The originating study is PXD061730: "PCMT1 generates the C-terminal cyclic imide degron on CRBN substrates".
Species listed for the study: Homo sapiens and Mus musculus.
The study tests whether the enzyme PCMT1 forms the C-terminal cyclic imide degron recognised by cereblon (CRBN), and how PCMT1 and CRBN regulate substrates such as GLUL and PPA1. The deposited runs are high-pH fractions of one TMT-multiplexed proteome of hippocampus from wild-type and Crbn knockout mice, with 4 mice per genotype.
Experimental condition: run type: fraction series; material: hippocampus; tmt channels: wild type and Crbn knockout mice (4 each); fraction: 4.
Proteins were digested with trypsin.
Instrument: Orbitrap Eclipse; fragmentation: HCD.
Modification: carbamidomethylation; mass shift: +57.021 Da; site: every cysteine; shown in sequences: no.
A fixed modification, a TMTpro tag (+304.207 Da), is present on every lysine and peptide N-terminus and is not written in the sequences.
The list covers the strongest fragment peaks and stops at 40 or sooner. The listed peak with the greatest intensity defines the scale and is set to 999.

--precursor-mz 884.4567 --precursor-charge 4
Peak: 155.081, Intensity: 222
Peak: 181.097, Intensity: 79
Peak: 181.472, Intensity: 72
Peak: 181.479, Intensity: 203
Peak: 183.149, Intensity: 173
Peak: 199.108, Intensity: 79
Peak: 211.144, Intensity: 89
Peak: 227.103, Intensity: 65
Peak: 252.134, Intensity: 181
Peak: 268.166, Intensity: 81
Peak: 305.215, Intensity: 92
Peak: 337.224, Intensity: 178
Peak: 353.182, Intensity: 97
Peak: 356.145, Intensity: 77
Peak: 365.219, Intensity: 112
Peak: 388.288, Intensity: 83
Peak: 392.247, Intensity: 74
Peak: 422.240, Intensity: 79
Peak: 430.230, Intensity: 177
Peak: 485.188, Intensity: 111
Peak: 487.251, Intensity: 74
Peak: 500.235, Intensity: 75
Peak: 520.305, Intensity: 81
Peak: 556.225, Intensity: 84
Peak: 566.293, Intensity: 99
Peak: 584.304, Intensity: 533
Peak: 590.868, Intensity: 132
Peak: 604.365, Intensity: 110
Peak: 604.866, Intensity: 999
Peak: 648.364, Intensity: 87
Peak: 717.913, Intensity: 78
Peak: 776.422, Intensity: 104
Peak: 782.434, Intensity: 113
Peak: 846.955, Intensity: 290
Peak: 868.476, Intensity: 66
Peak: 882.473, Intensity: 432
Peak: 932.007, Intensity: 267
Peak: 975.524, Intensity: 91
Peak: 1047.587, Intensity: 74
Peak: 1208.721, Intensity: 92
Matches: {"SQQQKPEEEAVSSSQSPTATEIPGPLGSG": "secure"}
Modified residues: only the fixed ones | Theoretical neutral mass: 3533.7982 Da | Error: -0.2 ppm | Cleavage: one end was not made by the enzyme | Residues the ladder does not order: P6-E7, S13-I22, P25-G29
Peak identities:
Peak: 155.081, Intensity: 222 = int PG
Peak: 181.097, Intensity: 79 = int PT-H2O
Peak: 181.472, Intensity: 72 = none
Peak: 181.479, Intensity: 203 = none
Peak: 183.149, Intensity: 173 = int IP-CO
Peak: 199.108, Intensity: 79 = int PT
Peak: 211.144, Intensity: 89 = int IP
Peak: 227.103, Intensity: 65 = int PE
Peak: 252.134, Intensity: 181 = int PGP
Peak: 268.166, Intensity: 81 = int IPG
Peak: 305.215, Intensity: 92 = whole tag
Peak: 337.224, Intensity: 178 = none
Peak: 353.182, Intensity: 97 = none
Peak: 356.145, Intensity: 77 = int PEE
Peak: 365.219, Intensity: 112 = int IPGP
Peak: 388.288, Intensity: 83 = none
Peak: 392.247, Intensity: 74 = b(1)
Peak: 422.240, Intensity: 79 = int PGPLG
Peak: 430.230, Intensity: 177 = y(5)
Peak: 485.188, Intensity: 111 = int PEEE
Peak: 487.251, Intensity: 74 = y(6)
Peak: 500.235, Intensity: 75 = int PTATE
Peak: 520.305, Intensity: 81 = b(2)
Peak: 556.225, Intensity: 84 = int PEEEA
Peak: 566.293, Intensity: 99 = y(7)-H2O
Peak: 584.304, Intensity: 533 = y(7)
Peak: 590.868, Intensity: 132 = none
Peak: 604.365, Intensity: 110 = none
Peak: 604.866, Intensity: 999 = b(5)++
Peak: 648.364, Intensity: 87 = b(3)
Peak: 717.913, Intensity: 78 = b(7)++
Peak: 776.422, Intensity: 104 = b(4)
Peak: 782.434, Intensity: 113 = b(8)++
Peak: 846.955, Intensity: 290 = b(9)++
Peak: 868.476, Intensity: 66 = none
Peak: 882.473, Intensity: 432 = b(10)++
Peak: 932.007, Intensity: 267 = b(11)++
Peak: 975.524, Intensity: 91 = b(12)++
Peak: 1047.587, Intensity: 74 = none
Peak: 1208.721, Intensity: 92 = b(5)